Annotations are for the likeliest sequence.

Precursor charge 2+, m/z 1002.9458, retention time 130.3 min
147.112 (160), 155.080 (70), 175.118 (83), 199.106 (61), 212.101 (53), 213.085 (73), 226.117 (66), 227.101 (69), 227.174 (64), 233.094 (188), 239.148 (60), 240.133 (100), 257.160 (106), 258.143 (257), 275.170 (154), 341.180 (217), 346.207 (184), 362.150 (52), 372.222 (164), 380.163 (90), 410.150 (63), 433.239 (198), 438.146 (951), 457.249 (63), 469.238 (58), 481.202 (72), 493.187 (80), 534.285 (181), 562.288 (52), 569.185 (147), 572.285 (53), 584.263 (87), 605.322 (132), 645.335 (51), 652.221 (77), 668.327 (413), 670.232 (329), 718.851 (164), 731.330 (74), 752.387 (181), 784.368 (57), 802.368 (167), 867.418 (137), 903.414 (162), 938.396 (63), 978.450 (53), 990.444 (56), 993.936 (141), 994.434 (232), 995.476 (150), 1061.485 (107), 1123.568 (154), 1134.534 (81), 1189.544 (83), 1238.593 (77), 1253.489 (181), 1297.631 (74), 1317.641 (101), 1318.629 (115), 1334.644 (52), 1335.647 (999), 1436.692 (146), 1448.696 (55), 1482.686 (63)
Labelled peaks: y1 +K = 147.112 | y2 +Q = 275.170 | y3 +A = 346.207 | y4 +S = 433.239 | y5 +T = 534.285 | y6 +A = 605.322 | y7 +F = 752.387 | y8 +D = 867.418 | y9 +Q = 995.476 | y10 +K = 1123.568 | y10^2 = 562.288 | y11 +D = 1238.593 | y12 +P = 1335.647 | y12^2 = 668.327 | y13 +T = 1436.692 | y13^2 = 718.851 | y14^2 +M = 784.368 | b3 +C[Pyro-carbamidomethyl]FF = 438.146 | b4 +M = 569.185 | b5 +T = 670.232 | b10 = 1253.489 | y2-H2O = 257.160 | y2-NH3 = 258.143 | y9-NH3 = 978.450 | y12-H2O = 1317.641 | y12-NH3 = 1318.629 | b5-H2O = 652.221 | a3 = 410.150 | prec-H2O^2 = 993.936 | prec-NH3^2 = 994.434 | internal TP = 199.106 | internal PD = 213.085 | internal MT = 233.094 | internal PDK = 341.180 | internal FMT-H2O = 362.150 | internal FMT = 380.163 | internal PDKQ = 469.238 | internal PDKQD = 584.263 | internal PDKQDF = 731.330
Top candidate: C[Pyro-carbamidomethyl]FFMTPDKQDFATSAQK
Certainty: more likely than not, 70%
Alternatives: other, less likely, 30%

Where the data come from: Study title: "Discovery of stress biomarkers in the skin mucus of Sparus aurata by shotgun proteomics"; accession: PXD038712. The biological source of the sample is Sparus aurata. Peptides were generated by digestion with trypsin. The mass spectrometer used for acquisition was Q Exactive.